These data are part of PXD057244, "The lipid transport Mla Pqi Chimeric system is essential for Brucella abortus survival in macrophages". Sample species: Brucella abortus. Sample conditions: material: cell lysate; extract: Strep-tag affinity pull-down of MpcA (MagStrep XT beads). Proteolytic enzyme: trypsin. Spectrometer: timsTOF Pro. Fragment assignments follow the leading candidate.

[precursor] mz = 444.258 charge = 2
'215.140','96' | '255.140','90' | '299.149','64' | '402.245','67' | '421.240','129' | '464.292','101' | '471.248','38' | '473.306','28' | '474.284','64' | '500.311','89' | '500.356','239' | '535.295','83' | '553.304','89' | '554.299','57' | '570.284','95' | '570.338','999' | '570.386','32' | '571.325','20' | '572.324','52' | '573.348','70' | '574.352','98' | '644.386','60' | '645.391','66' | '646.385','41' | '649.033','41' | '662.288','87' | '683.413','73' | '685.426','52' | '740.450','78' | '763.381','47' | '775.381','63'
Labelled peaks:
  402.245 y3 +INR
  570.338 y5 +PA
  683.413 y6 +L
  553.304 y5-NH3
Proposed sequence: GFLPAINR
Posterior probability: 0.90
Elemental formula: C41H66N12O10
Monoisotopic mass: 886.5025 Da
Cleavages seen: 3 of 7
Source protein: D-aminopeptidase (dap, Q579G4)
Position in protein: 212-219
Species: Brucella abortus
Observed mass: 886.501 Da